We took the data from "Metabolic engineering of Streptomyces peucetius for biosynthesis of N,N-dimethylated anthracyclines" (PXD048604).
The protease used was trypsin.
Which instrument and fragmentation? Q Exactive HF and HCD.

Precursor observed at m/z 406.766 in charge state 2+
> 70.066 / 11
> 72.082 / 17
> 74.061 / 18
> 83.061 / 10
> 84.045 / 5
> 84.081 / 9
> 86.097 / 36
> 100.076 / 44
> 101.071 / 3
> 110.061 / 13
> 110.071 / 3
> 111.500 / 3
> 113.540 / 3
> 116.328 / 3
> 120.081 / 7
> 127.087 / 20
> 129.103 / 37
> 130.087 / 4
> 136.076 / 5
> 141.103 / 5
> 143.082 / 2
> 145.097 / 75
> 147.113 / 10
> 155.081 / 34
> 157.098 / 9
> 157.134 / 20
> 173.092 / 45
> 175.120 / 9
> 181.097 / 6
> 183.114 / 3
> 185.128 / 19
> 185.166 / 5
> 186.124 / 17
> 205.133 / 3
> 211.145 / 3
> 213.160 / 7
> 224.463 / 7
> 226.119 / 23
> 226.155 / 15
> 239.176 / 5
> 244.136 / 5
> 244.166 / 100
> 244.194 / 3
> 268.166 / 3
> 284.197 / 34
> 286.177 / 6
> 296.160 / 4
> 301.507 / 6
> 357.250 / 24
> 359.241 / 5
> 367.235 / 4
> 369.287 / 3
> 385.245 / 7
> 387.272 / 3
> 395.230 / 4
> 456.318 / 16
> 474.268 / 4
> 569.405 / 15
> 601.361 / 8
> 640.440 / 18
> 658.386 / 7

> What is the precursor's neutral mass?
Using (m/z − 1.00728) × 2, the mass is 811.517 Da.

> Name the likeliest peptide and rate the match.
ATALVLPK
Posterior probability: 99%
Competing matches: n/a

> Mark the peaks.
70.066 [P immonium]; 72.082 [V immonium]; 74.061 [T immonium]; 84.081 [K-NH3 immonium]; 86.097 [L/I immonium]; 129.103 [y1-H2O]; 130.087 [y1-NH3]; 145.097 [a2]; 147.113 [y1]; 155.081 [b2-H2O]; 157.134 [AL-CO internal]; 173.092 [b2]; 185.128 [AL internal]; 185.166 [LV-CO internal]; 211.145 [LP internal]; 213.160 [LV internal]; 226.119 [b3-H2O]; 226.155 [y2-H2O]; 244.166 [y2]; 268.166 [TAL-H2O internal]; 284.197 [ALV internal]; 286.177 [TAL internal]; 357.250 [y3]; 385.245 [TALV internal]; 456.318 [y4]; 569.405 [y5]; 640.440 [y6]

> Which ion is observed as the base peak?
The peak at m/z 244.166 is y2: the last 2 residues (PK), charge 1+.